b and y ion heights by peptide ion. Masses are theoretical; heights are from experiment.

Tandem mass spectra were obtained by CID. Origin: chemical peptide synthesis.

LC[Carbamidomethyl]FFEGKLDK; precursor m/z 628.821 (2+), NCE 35
262.14|4(y2) 274.12|26(b2) 345.20|1(y6^2)
375.22|6(y3) 418.73|1(y7^2) 421.19|9(b3)
492.26|10(y8^2) 498.25|1(b8^2) 503.32|2(y4)
555.77|4(b9^2) 560.34|22(y5) 568.26|3(b4)
572.28|57(y9^2) 689.38|16(y6) 697.30|3(b5)
754.32|1(b6) 836.45|46(y7) 882.42|4(b7)
983.52|100(y8) 995.50|9(b8) 1110.53|23(b9)
1143.55|5(y9)

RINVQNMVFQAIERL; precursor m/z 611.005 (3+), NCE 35
209.13|1(y3^2) 242.16|1(b4^2) 265.67|1(y4^2)
270.19|1(b2) 288.20|8(y2) 301.19|1(y5^2)
306.18|1(b5^2) 363.21|4(b6^2) 365.22|2(y6^2)
384.24|2(b3) 417.25|16(y3) 428.73|23(b7^2)
438.75|17(y7^2) 478.26|51(b8^2) 483.30|4(b4)
488.28|7(y8^2) 530.33|27(y4) 551.79|15(b9^2)
553.80|5(y9^2) 601.37|17(y5) 610.83|1(y10^2)
611.36|1(b5) 615.82|4(b10^2) 651.34|43(b11^2)
707.88|19(b12^2) 724.39|2(y12^2) 725.41|11(b6)
729.43|12(y6) 772.41|39(b13^2) 781.41|1(y13^2)
850.46|100(b14^2) 856.45|14(b7) 876.49|25(y7)
955.51|18(b8) 975.56|6(y8) 1102.58|2(b9)
1106.60|1(y9) 1220.65|1(y10) 1230.64|1(b10)
1301.68|1(b11)

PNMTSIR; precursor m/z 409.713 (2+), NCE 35
175.12|13(y1) 212.10|51(b2) 238.65|1(y4^2)
288.20|13(y2) 304.17|2(y5^2) 343.14|24(b3)
361.19|4(y6^2) 375.24|33(y3) 444.19|5(b4)
476.28|57(y4) 531.22|2(b5) 607.32|100(y5)
644.31|3(b6) 721.37|46(y6)

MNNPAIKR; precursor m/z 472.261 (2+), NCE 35
175.12|35(y1) 244.17|13(y4^2) 246.09|36(b2)
303.21|14(y2) 349.72|34(y6^2) 360.13|31(b3)
385.20|10(b7^2) 406.74|47(y7^2) 416.30|22(y3)
457.19|95(b4) 487.34|9(y4) 528.22|5(b5)
584.39|100(y5) 641.31|6(b6) 698.43|49(y6)
769.40|16(b7) 812.47|14(y7)

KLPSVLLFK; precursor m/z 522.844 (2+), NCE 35
147.11|1(y1) 242.19|10(b2) 294.18|2(y2)
339.24|1(b3) 353.73|1(y6^2) 376.26|1(b7^2)
402.25|11(y7^2) 407.27|1(y3) 426.27|1(b4)
449.79|1(b8^2) 458.80|5(y8^2) 619.42|1(y5)
638.42|1(b6) 706.45|2(y6) 751.51|2(b7)
803.50|100(y7) 898.58|2(b8) 916.59|20(y8)

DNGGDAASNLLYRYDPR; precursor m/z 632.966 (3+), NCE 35
194.10|1(y3^2) 230.08|7(b2) 272.17|89(y2)
287.10|2(b3) 344.12|2(b4) 387.20|1(y3)
435.22|12(y6^2) 459.15|6(b5) 491.76|3(y7^2)
530.18|4(b6) 548.30|2(y8^2) 550.26|1(y4)
601.22|5(b7) 605.32|4(y9^2) 648.84|21(y10^2)
684.36|32(y11^2) 688.25|1(b8) 706.36|1(y5)
719.88|28(y12^2) 755.85|2(b14^2) 777.39|15(y13^2)
802.30|1(b9) 805.90|26(y14^2) 813.36|100(b15^2)
834.41|59(y15^2) 891.43|1(y16^2) 915.38|1(b10)
982.51|10(y7) 1028.46|2(b11) 1095.59|1(y8)
1191.53|4(b12)

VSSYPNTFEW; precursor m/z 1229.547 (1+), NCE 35
437.20|1(b4) 481.21|1(y3) 534.26|1(b5)
582.26|1(y4) 648.30|2(b6) 696.30|1(y5)
749.35|4(b7) 793.35|100(y6) 896.41|10(b8)
956.41|19(y7) 1025.46|23(b9) 1043.45|11(y8)
1130.48|2(y9)

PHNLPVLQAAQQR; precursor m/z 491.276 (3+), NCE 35
175.08|3(b3^2) 175.12|3(y1) 216.12|1(y3^2)
235.12|1(b2) 251.64|2(y4^2) 280.15|2(b5^2)
287.16|7(y5^2) 303.18|13(y2) 329.69|5(b6^2)
349.16|1(b3) 351.19|18(y6^2) 386.23|47(b7^2)
407.73|22(y7^2) 431.24|23(y3) 450.26|100(b8^2)
457.26|2(y8^2) 462.25|12(b4) 485.78|17(b9^2)
502.27|53(y4) 505.79|10(y9^2) 521.30|38(b10^2)
559.30|1(b5) 562.33|1(y10^2) 573.31|50(y5)
585.32|15(b11^2) 619.35|1(y11^2) 649.35|13(b12^2)
658.37|31(b6) 687.88|1(y12^2) 701.37|24(y6)
771.45|16(b7) 814.45|3(y7) 899.51|5(b8)
913.52|1(y8) 970.55|1(b9) 1010.57|1(y9)
1041.58|1(b10) 1237.70|1(y11)